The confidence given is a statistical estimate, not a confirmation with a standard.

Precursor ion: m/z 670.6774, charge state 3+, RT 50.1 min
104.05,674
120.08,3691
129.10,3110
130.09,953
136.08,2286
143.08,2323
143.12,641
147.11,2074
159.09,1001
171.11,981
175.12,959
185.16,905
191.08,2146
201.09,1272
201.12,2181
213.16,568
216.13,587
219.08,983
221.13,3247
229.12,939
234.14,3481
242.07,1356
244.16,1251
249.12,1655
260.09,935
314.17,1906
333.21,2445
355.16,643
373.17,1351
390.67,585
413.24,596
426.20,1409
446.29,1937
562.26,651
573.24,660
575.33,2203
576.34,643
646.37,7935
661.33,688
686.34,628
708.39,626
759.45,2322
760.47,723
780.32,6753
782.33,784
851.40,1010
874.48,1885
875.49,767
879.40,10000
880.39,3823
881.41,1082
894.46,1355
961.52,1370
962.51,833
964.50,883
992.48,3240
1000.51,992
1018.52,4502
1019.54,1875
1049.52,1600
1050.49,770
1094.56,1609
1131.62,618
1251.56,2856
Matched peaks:
  147.11 y1 +K
  234.14 y2 +S
  333.21 y3 +V
  446.29 y4 +I
  575.33 y5 +E
  646.37 y6 +A
  759.45 y7 +I
  874.48 y8 +D
  961.52 y9 +S
  1018.52 y10 +G
  1131.62 y11 +L
  219.08 b2 +SM
  780.32 b6
  390.67 b6 2+
  879.40 b7 +V
  992.48 b8 +L
  1049.52 b9 +G
  1251.56 b11 +SD
  129.10 y1-H2O
  130.09 y1-NH3
  216.13 y2-H2O
  1000.51 y10-H2O
  191.08 a2
  851.40 a7
  143.12 internal LG-CO
  171.11 internal LG
  185.16 internal VL-CO
  201.09 internal AE
  201.12 internal EV-CO
  213.16 internal VL
  229.12 internal EV
  242.07 internal GSD-H2O
  260.09 internal GSD
  314.17 internal IAE
  562.26 internal FREE
  104.05 Imm-M
  120.08 Imm-F
Proposed peptide: SMFREEVLGSDIAEIVSK, probability 0.99
Intensity explained: 70%
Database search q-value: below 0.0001
Measured neutral mass: 2009.010 Da
Order not shown by the fragments: S1-M2, F3-E6

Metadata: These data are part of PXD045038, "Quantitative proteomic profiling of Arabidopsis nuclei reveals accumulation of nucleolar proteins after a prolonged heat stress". The sample derives from Arabidopsis thaliana. Sample details: strain: Col-0; material: seedling nuclei; time: 15-day-old seedlings; medium: MS medium with 1% sucrose; extract: nuclear protein extract. Proteins were subjected to digestion with trypsin. The instrument was Q Exactive Plus.